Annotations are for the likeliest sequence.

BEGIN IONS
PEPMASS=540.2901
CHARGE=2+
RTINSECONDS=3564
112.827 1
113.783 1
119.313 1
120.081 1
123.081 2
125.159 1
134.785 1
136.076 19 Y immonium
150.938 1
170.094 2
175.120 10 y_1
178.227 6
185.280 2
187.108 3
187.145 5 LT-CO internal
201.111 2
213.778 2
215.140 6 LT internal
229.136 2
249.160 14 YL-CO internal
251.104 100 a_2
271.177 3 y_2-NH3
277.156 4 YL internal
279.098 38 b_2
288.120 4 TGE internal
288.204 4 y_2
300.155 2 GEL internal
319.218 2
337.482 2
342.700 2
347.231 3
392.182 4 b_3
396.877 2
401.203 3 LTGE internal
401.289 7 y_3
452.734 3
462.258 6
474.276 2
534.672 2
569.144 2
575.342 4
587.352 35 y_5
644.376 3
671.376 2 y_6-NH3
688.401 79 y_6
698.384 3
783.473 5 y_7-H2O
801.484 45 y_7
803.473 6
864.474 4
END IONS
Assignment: DYLTGELIR, probability 0.99
Mods: none
Chemical formula: C48H78N12O16
Mass error: -0.2 ppm
Explained intensity: 83%
Bonds covered: 6 of 8
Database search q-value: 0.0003
Protein match: High molecular weight rhoptry protein 2 (RhopH2, A0A509AKZ5)
Position in protein: 1248-1256
Species: Plasmodium berghei
Order taken from the database: D1-Y2, G5-E6

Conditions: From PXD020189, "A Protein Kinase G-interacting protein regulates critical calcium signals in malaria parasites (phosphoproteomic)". Sample: Plasmodium berghei ANKA. Proteins separated by SDS-PAGE, 180-220 kDa band excised, in-gel trypsin digestion, TiO2 then Fe-NTA phosphopeptide enrichment; nanoLC C18 90 min gradient, Orbitrap Fusion Lumos DDA with HCD. The sample: strain: ANKA. The peptides come from proteins digested with trypsin. Tandem mass spectra were obtained on Orbitrap Fusion Lumos.